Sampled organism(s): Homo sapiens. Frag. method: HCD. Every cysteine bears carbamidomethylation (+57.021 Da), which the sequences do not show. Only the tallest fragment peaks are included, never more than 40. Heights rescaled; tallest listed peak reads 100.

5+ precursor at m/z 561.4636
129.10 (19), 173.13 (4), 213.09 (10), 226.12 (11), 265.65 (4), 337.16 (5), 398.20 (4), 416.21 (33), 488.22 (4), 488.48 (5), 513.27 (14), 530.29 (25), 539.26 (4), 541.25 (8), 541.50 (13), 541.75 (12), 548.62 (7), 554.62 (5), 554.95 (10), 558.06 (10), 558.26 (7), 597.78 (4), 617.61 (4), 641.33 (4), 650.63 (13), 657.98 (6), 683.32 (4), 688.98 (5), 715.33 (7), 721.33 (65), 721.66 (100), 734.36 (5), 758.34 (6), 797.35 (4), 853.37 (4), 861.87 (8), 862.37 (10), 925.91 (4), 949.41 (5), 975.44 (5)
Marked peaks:
* 949.41 = y8
* 539.26 = y9^2+
* 797.35 = y13^2+
* 861.87 = y14^2+
* 925.91 = y15^2+
* 617.61 = y15^3+
* 975.44 = y16^2+
* 650.63 = y16^3+
* 688.98 = y17^3+
* 721.33 = y18^3+
* 416.21 = b4
* 513.27 = b5
* 641.33 = b6
* 734.36 = b13^2+
* 337.16 = y6-H2O^2+
* 398.20 = b4-H2O
* 721.66 = y18^3+ isotope
* 862.37 = y14^2+ isotope
Assignment: KTDAPQPDVKEEEEEKEEEKDKGD as its M+1 isotope - fairly confident, 90%
PTMs: none; Monoisotopic mass: 2801.2727 Da; Matched intensity: 61%; Bonds covered: 11 of 23; Taxon: Homo sapiens; Neutral mass: 2802.282 Da (M+1 peak); Order taken from the database: K1-A4, E17-D24